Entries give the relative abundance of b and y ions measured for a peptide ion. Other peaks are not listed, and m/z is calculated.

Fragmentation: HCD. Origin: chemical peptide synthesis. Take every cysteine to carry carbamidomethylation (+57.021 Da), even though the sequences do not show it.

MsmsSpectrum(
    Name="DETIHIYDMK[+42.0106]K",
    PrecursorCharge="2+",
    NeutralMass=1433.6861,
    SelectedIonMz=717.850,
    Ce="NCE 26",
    peak_list={
    147.113: (51.0, "y1"),
    245.077: (10.0, "b2"),
    317.218: (21.0, "y2"),
    346.124: (31.0, "b3"),
    448.259: (30.0, "y3"),
    459.209: (9.0, "b4"),
    488.750: (41.0, "y7²⁺"),
    563.286: (11.0, "y4"),
    595.816: (36.0, "y9²⁺"),
    596.267: (23.0, "b5"),
    660.337: (31.0, "y10²⁺"),
    709.352: (64.0, "b6"),
    726.349: (42.0, "y5"),
    839.433: (40.0, "y6"),
    976.492: (100.0, "y7"),
    987.442: (30.0, "b8"),
    1288.588: (12.0, "b10")
}
)

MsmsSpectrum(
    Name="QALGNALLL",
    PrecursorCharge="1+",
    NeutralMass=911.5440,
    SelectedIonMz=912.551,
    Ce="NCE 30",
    peak_list={
    200.103: (58.3, "b2"),
    245.186: (16.7, "y2"),
    313.187: (100.0, "b3"),
    484.251: (41.7, "b5"),
    555.289: (91.7, "b6"),
    668.373: (91.7, "b7"),
    781.457: (33.3, "b8")
}
)

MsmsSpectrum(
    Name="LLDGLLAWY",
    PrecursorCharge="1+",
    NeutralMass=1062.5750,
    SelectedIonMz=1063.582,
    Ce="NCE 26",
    peak_list={
    227.175: (3.5, "b2"),
    342.202: (5.9, "b3"),
    368.160: (21.2, "y2"),
    399.224: (61.2, "b4"),
    439.198: (3.5, "y3"),
    512.308: (88.2, "b5"),
    552.282: (11.8, "y4"),
    625.392: (47.1, "b6"),
    696.429: (100.0, "b7"),
    882.508: (74.1, "b8"),
    950.498: (2.4, "y8")
}
)

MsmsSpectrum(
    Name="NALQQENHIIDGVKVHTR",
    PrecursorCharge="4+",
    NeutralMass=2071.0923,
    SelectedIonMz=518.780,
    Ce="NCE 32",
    peak_list={
    175.119: (20.5, "y1"),
    186.087: (64.1, "b2"),
    207.116: (12.8, "y3²⁺"),
    256.651: (5.1, "y4²⁺"),
    276.167: (15.4, "y2"),
    299.171: (38.5, "b3"),
    320.698: (35.9, "y5²⁺"),
    398.743: (100.0, "y7²⁺"),
    413.226: (64.1, "y3"),
    425.582: (5.1, "y11³⁺"),
    456.257: (23.1, "y8²⁺"),
    463.597: (12.8, "y12³⁺"),
    506.611: (5.1, "y13³⁺"),
    512.294: (74.4, "y4"),
    512.799: (48.7, "y9²⁺"),
    549.297: (17.9, "y14³⁺"),
    569.341: (25.6, "y10²⁺"),
    581.304: (12.8, "b10²⁺"),
    591.983: (25.6, "y15³⁺"),
    629.678: (46.1, "y16³⁺"),
    633.334: (20.5, "b17³⁺"),
    637.870: (20.5, "y11²⁺"),
    640.389: (51.3, "y5"),
    653.357: (5.1, "y17³⁺"),
    694.891: (25.6, "y12²⁺"),
    759.413: (38.5, "y13²⁺"),
    796.479: (38.5, "y7"),
    823.442: (56.4, "y14²⁺"),
    887.471: (5.1, "y15²⁺"),
    911.506: (33.3, "y8"),
    1024.590: (38.5, "y9"),
    1137.674: (10.3, "y10")
}
)

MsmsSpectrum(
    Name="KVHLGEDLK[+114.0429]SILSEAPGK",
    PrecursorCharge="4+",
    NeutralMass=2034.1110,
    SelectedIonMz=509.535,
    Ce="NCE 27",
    peak_list={
    151.097: (2.0, "y3²⁺"),
    204.134: (5.0, "y2"),
    268.171: (2.0, "b5²⁺"),
    294.653: (6.0, "y6²⁺"),
    301.187: (44.0, "y3"),
    332.692: (3.0, "b6²⁺"),
    351.195: (9.0, "y7²⁺"),
    365.230: (9.0, "b3"),
    372.224: (23.0, "y4"),
    378.880: (4.0, "b9³⁺"),
    390.206: (8.0, "b7²⁺"),
    407.891: (4.0, "b10³⁺"),
    445.586: (10.0, "b11³⁺"),
    446.748: (11.0, "b8²⁺"),
    483.280: (8.0, "b12³⁺"),
    501.267: (21.0, "y5"),
    512.291: (3.0, "b13³⁺"),
    567.817: (14.0, "b9²⁺"),
    572.322: (5.0, "y10²⁺"),
    588.299: (100.0, "y6"),
    603.323: (4.0, "y16³⁺"),
    611.333: (17.0, "b10²⁺"),
    628.864: (3.0, "y11²⁺"),
    664.378: (3.0, "b6"),
    667.875: (23.0, "b11²⁺"),
    686.378: (3.0, "y12²⁺"),
    701.383: (56.0, "y7"),
    724.417: (7.0, "b12²⁺"),
    767.933: (4.0, "b13²⁺"),
    779.405: (8.0, "b7"),
    814.467: (5.0, "y8"),
    832.454: (3.0, "b14²⁺"),
    867.973: (2.0, "b15²⁺"),
    892.489: (6.0, "b8"),
    901.499: (8.0, "y9"),
    1134.627: (1.0, "b9")
}
)

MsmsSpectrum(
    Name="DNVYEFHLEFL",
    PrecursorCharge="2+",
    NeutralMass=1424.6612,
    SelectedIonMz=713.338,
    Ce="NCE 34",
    peak_list={
    132.102: (7.0, "y1"),
    230.077: (100.0, "b2"),
    279.170: (17.0, "y2"),
    329.146: (14.0, "b3"),
    492.209: (1.0, "b4"),
    621.251: (2.0, "b5"),
    658.356: (6.0, "y5"),
    805.424: (3.0, "y6"),
    905.379: (3.0, "b7"),
    934.467: (3.0, "y7"),
    1018.463: (2.0, "b8"),
    1097.530: (7.0, "y8"),
    1147.505: (4.0, "b9"),
    1196.599: (1.0, "y9")
}
)

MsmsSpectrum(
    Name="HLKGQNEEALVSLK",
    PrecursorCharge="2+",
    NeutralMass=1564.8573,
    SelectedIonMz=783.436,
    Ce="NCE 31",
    peak_list={
    147.113: (17.0, "y1"),
    251.150: (100.0, "b2"),
    260.197: (14.0, "y2"),
    347.229: (41.0, "y3"),
    379.245: (9.0, "b3"),
    436.267: (3.0, "b4"),
    446.297: (14.0, "y4"),
    468.730: (2.0, "b8²⁺"),
    504.249: (14.0, "b9²⁺"),
    559.381: (6.0, "y5"),
    560.791: (16.0, "b10²⁺"),
    564.325: (6.0, "b5"),
    610.325: (5.0, "b11²⁺"),
    630.419: (8.0, "y6"),
    653.841: (10.0, "b12²⁺"),
    658.364: (52.0, "y12²⁺"),
    678.368: (3.0, "b6"),
    710.383: (3.0, "b13²⁺"),
    714.906: (22.0, "y13²⁺"),
    759.461: (5.0, "y7"),
    807.411: (4.0, "b7"),
    888.504: (3.0, "y8"),
    936.453: (5.0, "b8"),
    1002.547: (9.0, "y9"),
    1007.490: (7.0, "b9"),
    1120.575: (12.0, "b10"),
    1130.605: (3.0, "y10"),
    1187.627: (40.0, "y11"),
    1219.643: (18.0, "b11"),
    1306.675: (7.0, "b12"),
    1315.722: (57.0, "y12"),
    1419.759: (3.0, "b13"),
    1428.806: (6.0, "y13")
}
)

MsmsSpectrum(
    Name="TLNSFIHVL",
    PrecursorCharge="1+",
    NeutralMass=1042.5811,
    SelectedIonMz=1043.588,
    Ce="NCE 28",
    peak_list={
    215.139: (3.0, "b2"),
    329.182: (4.0, "b3"),
    368.229: (65.0, "y3"),
    416.214: (5.0, "b4"),
    481.313: (13.0, "y4"),
    563.282: (17.0, "b5"),
    628.382: (4.0, "y5"),
    676.366: (13.0, "b6"),
    715.414: (5.0, "y6"),
    813.425: (93.0, "b7"),
    829.457: (7.0, "y7"),
    912.494: (100.0, "b8")
}
)

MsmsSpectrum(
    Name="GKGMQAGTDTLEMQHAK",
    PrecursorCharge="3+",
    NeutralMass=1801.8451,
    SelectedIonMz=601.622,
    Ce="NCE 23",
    peak_list={
    147.113: (13.5, "y1"),
    186.124: (37.8, "b2"),
    218.150: (10.8, "y2"),
    307.658: (5.4, "y5²⁺"),
    355.209: (10.8, "y3"),
    372.179: (5.4, "y6²⁺"),
    423.692: (5.4, "b9²⁺"),
    428.721: (16.2, "y7²⁺"),
    474.216: (32.4, "b10²⁺"),
    479.245: (16.2, "y8²⁺"),
    483.267: (13.5, "y4"),
    502.244: (24.3, "b5"),
    530.758: (13.5, "b11²⁺"),
    536.758: (10.8, "y9²⁺"),
    573.281: (13.5, "b6"),
    587.282: (8.1, "y10²⁺"),
    614.308: (51.4, "y5"),
    615.793: (16.2, "y11²⁺"),
    651.311: (18.9, "y12²⁺"),
    715.341: (21.6, "y13²⁺"),
    724.829: (5.4, "b14²⁺"),
    743.350: (100.0, "y6"),
    780.861: (5.4, "y14²⁺"),
    793.359: (13.5, "b15²⁺"),
    809.372: (97.3, "y15²⁺"),
    828.877: (24.3, "b16²⁺"),
    846.377: (13.5, "b9"),
    856.435: (24.3, "y7"),
    947.425: (35.1, "b10"),
    957.482: (10.8, "y8"),
    1060.509: (5.4, "b11"),
    1072.509: (8.1, "y9"),
    1189.552: (5.4, "b12")
}
)

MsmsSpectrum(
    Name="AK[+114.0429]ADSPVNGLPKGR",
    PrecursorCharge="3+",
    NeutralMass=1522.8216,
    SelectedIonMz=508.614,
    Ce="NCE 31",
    peak_list={
    175.119: (8.0, "y1"),
    229.148: (15.0, "y4²⁺"),
    232.140: (6.0, "y2"),
    314.182: (18.0, "b2"),
    342.669: (8.0, "b6²⁺"),
    360.235: (3.0, "y3"),
    371.222: (9.0, "y7²⁺"),
    385.219: (5.0, "b3"),
    449.225: (6.0, "b8²⁺"),
    457.288: (100.0, "y4"),
    469.283: (43.0, "y9²⁺"),
    477.736: (8.0, "b9²⁺"),
    512.799: (50.0, "y10²⁺"),
    570.312: (27.0, "y11²⁺"),
    587.278: (30.0, "b5"),
    605.831: (99.0, "y12²⁺"),
    627.394: (32.0, "y6"),
    684.331: (8.0, "b6"),
    741.437: (58.0, "y7"),
    783.400: (5.0, "b7"),
    840.505: (10.0, "y8"),
    937.558: (9.0, "y9"),
    954.464: (15.0, "b9")
}
)